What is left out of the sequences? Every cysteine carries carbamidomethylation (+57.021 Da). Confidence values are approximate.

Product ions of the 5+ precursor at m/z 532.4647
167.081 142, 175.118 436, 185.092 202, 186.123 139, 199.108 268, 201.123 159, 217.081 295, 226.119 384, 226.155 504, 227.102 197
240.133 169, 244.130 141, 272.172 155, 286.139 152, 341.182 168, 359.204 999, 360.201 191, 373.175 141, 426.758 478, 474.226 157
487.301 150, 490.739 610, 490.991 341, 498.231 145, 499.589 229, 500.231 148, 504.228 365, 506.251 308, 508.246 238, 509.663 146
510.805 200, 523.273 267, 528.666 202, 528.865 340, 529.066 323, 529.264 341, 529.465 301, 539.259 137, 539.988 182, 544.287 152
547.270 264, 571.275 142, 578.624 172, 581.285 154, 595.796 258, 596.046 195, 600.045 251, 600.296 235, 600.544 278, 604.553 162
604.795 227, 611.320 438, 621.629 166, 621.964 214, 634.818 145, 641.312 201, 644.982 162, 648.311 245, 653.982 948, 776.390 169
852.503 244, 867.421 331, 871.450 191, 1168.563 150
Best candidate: DKETPKPEFNNHKDYAQEKPSR
Est. probability: 99%
Modifications: none; Precursor mass error: +1.4 ppm; Explained intensity: 43%; Bond coverage: 12 of 21; Protein: Ryanodine receptor 2 (Ryr2, E9Q401); Protein positions: 1362-1383; Organism: Mus musculus; Precursor neutral mass: 2657.287 Da; Order not shown by the fragments: D1-K2, F9-H12, D14-E18, P20-S21
Ion assignments:
359.204	y3
653.982	y16³⁺
611.320	y10²⁺
175.118	y1
226.119	b2-H2O
529.264	p-NH3⁵⁺ 13C
528.865	p-H2O⁵⁺
867.421	y14²⁺
529.066	p-NH3⁵⁺
529.465	p-NH3⁵⁺ 13C2
547.270	y9²⁺
621.964	y15³⁺ 13C
227.102	b2-NH3
578.624	y14³⁺
341.182	b6-H2O²⁺
621.629	y15³⁺
474.226	b4
286.139	b5²⁺
1168.563	b10-H2O
487.301	y4
571.275	b5
373.175	b3
244.130	b2

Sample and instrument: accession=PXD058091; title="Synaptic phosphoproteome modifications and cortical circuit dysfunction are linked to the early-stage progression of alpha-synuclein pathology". Sample origin: Mus musculus. Sample conditions: strain: C57; material: sensorimotor cortex homogenate; treatment: alpha-synuclein preformed fibrils; time: 3 months post-injection; extract: phosphopeptide enrichment (PolyMAC). Peptides were produced with trypsin as the protease. Instrument: Orbitrap Fusion Lumos (fragmentation by HCD).